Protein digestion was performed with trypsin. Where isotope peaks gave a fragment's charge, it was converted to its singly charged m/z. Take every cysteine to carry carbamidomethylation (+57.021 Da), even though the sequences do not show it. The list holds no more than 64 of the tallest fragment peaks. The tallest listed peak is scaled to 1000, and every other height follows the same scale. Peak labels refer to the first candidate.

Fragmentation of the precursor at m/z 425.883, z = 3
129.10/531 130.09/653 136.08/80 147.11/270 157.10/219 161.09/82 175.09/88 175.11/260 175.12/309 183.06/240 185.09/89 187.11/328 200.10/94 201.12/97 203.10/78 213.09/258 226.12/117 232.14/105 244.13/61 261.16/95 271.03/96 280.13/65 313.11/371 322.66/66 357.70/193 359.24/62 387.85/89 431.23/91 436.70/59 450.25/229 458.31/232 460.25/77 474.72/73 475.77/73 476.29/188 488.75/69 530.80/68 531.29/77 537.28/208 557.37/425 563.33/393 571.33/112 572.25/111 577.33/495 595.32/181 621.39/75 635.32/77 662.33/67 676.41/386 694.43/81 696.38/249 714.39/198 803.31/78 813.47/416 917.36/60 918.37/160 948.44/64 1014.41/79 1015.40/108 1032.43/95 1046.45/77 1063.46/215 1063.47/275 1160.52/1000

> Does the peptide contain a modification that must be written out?
No reportable modification.

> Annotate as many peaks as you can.
y1	175.12
y4	476.29
y5	577.33
y6	714.39
y6(2+)	357.70
y7(2+)	431.23
y8(2+)	488.75
y9(2+)	537.28
b2	203.10
y6-H2O	696.38
b2-H2O	185.09
a2	175.11

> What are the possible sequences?
- TTPDFHTSTIR | 0.99

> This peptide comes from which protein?
SFRICE_026803 (SFRICE_026803, A0A2H1VQI0, Spodoptera frugiperda), residues 434 to 444; number of other genes with the same peptide: 1.

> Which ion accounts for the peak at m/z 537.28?
The peak at m/z 537.28 is the ion y9(2+), which here means the last 9 residues (PDFHTSTIR), charge 2+.